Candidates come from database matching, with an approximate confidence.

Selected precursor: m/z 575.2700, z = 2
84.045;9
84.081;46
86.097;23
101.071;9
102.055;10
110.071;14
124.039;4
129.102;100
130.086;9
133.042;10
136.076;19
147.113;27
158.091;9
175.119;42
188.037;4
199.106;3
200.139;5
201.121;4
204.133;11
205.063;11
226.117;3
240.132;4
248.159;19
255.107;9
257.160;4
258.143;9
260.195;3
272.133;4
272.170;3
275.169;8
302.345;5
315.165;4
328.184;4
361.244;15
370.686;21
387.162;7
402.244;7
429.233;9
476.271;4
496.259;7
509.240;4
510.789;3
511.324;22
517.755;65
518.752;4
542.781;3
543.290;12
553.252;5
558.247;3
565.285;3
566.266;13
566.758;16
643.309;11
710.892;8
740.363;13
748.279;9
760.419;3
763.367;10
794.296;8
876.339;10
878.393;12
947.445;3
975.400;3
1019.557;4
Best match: DRDTMEQVR (0.99)
Modified residues: none
Formula: C44H76N16O18S
Calculated mass: 1148.5244 Da
Error: +0.9 ppm
Matched intensity: 33%
Measured neutral mass: 1148.525 Da
Residues the ladder does not order: T4-E6
Peaks accounted for: imm E-H2O at 84.045, imm Q at 101.071, imm E at 102.055, y(1)-NH3 at 158.091, y(1) at 175.119, b(2)-NH3 at 255.107, y(2)-NH3 at 257.160, b(2) at 272.133, b(3) at 387.162, y(3) at 402.244, y(8)-NH3^2+ at 509.240, y(8)^2+ at 517.755, precursor-H2O^2+ at 566.266, precursor-NH3^2+ at 566.758, b(6) at 748.279, y(6) at 763.367, b(7) at 876.339, y(7) at 878.393, b(8) at 975.400

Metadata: Proteins were digested with trypsin.